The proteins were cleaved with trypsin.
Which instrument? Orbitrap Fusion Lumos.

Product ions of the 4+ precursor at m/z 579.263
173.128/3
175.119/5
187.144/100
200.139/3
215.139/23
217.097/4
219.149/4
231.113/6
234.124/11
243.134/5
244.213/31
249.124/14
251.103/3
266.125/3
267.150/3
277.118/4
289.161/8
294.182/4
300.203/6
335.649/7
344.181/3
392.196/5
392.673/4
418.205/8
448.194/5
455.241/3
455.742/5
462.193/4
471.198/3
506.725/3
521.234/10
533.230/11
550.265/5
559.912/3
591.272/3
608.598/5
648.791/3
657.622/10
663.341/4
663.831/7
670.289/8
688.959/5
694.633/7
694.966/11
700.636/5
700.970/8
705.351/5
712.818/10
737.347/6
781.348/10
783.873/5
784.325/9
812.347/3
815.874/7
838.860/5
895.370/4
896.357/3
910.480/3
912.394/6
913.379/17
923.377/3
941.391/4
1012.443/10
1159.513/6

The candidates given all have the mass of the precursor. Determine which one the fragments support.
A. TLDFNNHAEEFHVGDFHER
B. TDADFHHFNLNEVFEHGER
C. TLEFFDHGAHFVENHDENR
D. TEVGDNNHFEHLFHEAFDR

Final answer: C, TLEFFDHGAHFVENHDENR. Ion matches (b and y): 4 for A, 1 for B, 23 for C and 2 for D.

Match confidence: secure
Fragment annotation: [(175.119, "y1"), (289.161, "y2"), (418.205, "y3"), (533.230, "y4"), (670.289, "y5"), (335.649, "y5 2+"), (784.325, "y6"), (392.673, "y6 2+"), (913.379, "y7"), (1012.443, "y8"), (506.725, "y8 2+"), (1159.513, "y9"), (648.791, "y10 2+"), (712.818, "y12 2+"), (781.348, "y13 2+"), (521.234, "y13 3+"), (838.860, "y14 2+"), (912.394, "y15 2+"), (608.598, "y15 3+"), (657.622, "y16 3+"), (700.636, "y17 3+"), (215.139, "b2"), (344.181, "b3"), (895.370, "y7-H2O"), (896.357, "y7-NH3"), (187.144, "a2"), (243.134, "internal-LE"), (249.124, "internal-EF-CO"), (266.125, "internal-HGA"), (277.118, "internal-EF"), (455.241, "internal-AHFV"), (700.970, "y17 3+ iso1")]